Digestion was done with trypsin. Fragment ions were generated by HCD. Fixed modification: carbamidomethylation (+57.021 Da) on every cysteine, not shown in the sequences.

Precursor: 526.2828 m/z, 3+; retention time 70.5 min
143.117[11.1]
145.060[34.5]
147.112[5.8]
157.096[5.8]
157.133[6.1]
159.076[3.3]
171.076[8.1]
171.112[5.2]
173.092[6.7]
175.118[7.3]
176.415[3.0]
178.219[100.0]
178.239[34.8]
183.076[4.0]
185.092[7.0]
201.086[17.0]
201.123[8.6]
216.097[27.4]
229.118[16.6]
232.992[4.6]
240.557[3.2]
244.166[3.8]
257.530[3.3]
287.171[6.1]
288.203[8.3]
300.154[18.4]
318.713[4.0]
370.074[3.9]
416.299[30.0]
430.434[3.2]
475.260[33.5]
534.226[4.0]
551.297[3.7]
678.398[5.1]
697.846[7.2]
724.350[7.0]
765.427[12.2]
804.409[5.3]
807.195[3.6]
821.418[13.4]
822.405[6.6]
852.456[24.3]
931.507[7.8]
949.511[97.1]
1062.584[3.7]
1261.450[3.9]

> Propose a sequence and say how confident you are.
1. SGAVEAIPSSFDLRK, confident, 99%

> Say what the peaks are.
147.112 (y1) | 416.299 (y3) | 678.398 (y5) | 765.427 (y6) | 852.456 (y7) | 949.511 (y8) | 475.260 (y8²⁺) | 1062.584 (y9) | 145.060 (b2) | 216.097 (b3) | 931.507 (y8-H2O) | 143.117 (internal-AV-CO) | 157.096 (internal-PS-CO) | 171.112 (internal-AV) | 173.092 (internal-EA-CO) | 183.076 (internal-EA-H2O) | 185.092 (internal-PS) | 201.086 (internal-EA) | 201.123 (internal-VE-CO) | 229.118 (internal-VE) | 300.154 (internal-AVE)

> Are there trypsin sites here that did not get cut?
Count: 1. Location: after R14.

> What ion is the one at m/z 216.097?
The annotation at m/z 216.097 is b3, which stands for the first 3 residues (SGA), charge 1+.

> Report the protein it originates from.
(thale cress) hypothetical protein (AT9943_LOCUS16923, A0A7G2F1J9), residues 286 to 300; number of other genes with the same peptide: 3.

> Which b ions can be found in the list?
b2 and b3.